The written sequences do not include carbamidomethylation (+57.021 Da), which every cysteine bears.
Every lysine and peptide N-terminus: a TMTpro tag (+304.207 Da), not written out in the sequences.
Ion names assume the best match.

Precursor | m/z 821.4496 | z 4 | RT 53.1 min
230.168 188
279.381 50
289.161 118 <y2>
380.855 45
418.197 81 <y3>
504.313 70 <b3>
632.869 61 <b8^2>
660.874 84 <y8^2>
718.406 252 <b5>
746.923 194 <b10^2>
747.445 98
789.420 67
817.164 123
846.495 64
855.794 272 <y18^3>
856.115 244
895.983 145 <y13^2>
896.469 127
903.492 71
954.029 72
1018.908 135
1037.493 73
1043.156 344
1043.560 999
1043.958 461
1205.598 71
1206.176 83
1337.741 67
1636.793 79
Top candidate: GAAVDGGKLDVGNAEVKLEEENR [90%]
Modified residues: only the fixed ones
Elemental formula: C122[13C]21H239N33[15N]6O47
Theoretical neutral mass: 3281.8037 Da
Matched intensity: 27%
Cleavages seen: 7 of 22
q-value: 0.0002
Source protein: B-cell receptor-associated protein 31 (BCAP31, P51572)
Protein positions: 160-182
Organism: Homo sapiens
Residues the ladder does not order: G1-A3, V4-D5, G6-K8, L9-D10, V11-E15, V16-E20, N22-R23

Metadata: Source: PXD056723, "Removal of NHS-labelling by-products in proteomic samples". Species listed for the study: Homo sapiens and Bos taurus. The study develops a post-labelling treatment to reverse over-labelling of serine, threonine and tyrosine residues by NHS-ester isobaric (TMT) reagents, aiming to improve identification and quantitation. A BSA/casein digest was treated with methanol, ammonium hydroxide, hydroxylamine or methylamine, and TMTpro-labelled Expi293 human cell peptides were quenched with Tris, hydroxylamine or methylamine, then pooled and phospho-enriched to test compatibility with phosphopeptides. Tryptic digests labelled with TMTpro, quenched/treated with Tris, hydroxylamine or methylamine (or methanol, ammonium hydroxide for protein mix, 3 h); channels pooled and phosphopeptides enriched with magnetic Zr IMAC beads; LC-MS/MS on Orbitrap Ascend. Sample conditions: strain: Expi293; material: cell line tryptic peptides; treatment: Tris quench. The digest was prepared with trypsin. Acquisition details: instrument Orbitrap Ascend, fragmentation HCD.